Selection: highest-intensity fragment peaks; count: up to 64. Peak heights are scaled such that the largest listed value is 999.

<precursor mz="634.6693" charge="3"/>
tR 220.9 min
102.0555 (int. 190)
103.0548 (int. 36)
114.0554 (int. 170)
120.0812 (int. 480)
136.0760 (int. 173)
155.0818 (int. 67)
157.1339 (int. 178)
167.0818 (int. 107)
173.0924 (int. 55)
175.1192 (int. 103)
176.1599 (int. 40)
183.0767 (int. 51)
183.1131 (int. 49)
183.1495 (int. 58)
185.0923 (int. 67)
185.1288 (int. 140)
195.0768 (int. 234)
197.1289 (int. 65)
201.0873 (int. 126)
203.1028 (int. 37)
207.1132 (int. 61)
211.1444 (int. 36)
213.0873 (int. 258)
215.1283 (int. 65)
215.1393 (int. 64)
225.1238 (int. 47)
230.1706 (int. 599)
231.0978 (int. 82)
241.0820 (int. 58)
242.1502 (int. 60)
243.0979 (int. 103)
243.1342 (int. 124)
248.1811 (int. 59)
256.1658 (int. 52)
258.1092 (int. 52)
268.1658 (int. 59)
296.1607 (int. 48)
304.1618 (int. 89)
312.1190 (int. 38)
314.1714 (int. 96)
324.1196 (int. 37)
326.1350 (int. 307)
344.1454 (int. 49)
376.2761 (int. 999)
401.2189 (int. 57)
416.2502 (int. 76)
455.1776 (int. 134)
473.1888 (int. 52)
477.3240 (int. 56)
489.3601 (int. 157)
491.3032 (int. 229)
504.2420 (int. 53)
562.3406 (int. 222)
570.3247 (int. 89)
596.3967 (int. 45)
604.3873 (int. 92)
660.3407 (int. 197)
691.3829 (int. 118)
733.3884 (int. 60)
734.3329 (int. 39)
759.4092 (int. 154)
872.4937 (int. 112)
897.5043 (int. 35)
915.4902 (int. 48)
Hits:
#1 (ac)-AETELEALALQEADK(tmt) 99%
Modified residues: acetylation on the N-terminus and a TMT 6/10/11-plex tag on K15; Matched intensity: 43%; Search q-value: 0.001; Residues whose order the peaks leave open: L5-Q11
What each peak is:
immonium E: 102.0555
b1: 114.0554
intact tag: 230.1706
b2: 243.0979
internal-ALA: 256.1658
internal-LEA-H2O: 296.1607
internal-LEA: 314.1714
b3-H2O: 326.1350
b3: 344.1454
y1: 376.2761
y5-H2O^2: 401.2189
b4-H2O: 455.1776
b4: 473.1888
y2: 491.3032
y3: 562.3406
y4: 691.3829
Likely co-fragmented peptide: (tmt)-VSEDVLLALTEAEER, charge 3, m/z 635.01; its peaks: y1 175.1192, y2 304.1618, y4 504.2420, b4 660.3407, y6 734.3329, b5 759.4092, b6 872.4937

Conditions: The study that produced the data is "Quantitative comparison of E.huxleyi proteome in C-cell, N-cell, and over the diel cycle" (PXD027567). Origin (species): Emiliania huxleyi. Cleavage enzyme: trypsin. MS2 spectra: HCD, acquired on Q Exactive HF.